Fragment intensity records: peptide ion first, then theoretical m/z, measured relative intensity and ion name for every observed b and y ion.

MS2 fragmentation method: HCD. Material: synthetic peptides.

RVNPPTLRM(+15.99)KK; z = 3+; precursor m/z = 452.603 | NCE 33
147.113 17 y1
211.625 3 y3(2+)
234.140 3 b4(2+)
256.177 6 b2
275.208 2 y2
370.220 100 b3
445.268 3 y7(2+)
467.272 3 b4
467.783 10 b8(2+)
493.794 6 y8(2+)
541.300 3 b9(2+)
550.816 4 y9(2+)
578.344 2 y4
605.348 19 b10(2+)
665.373 5 b6
691.428 4 y5
778.457 3 b7
792.476 5 y6
889.529 6 y7
986.582 1 y8

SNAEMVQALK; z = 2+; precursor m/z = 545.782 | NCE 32
147.113 17 y1
202.082 100 b2
260.197 12 y2
273.119 29 b3
331.234 24 y3
402.162 6 b4
459.293 27 y4
533.202 2 b5
558.361 40 y5
689.401 84 y6
818.444 49 y7
889.481 64 y8

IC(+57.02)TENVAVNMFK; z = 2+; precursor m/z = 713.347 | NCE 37
147.113 29 y1
274.122 59 b2
294.181 70 y2
375.170 11 b3
425.222 37 y3
504.212 8 b4
539.265 89 y4
618.255 2 b5
638.333 55 y5
709.370 100 y6
717.324 5 b6
788.361 3 b7
808.439 25 y7
922.482 31 y8
1051.524 19 y9
1152.572 32 y10
1312.602 6 y11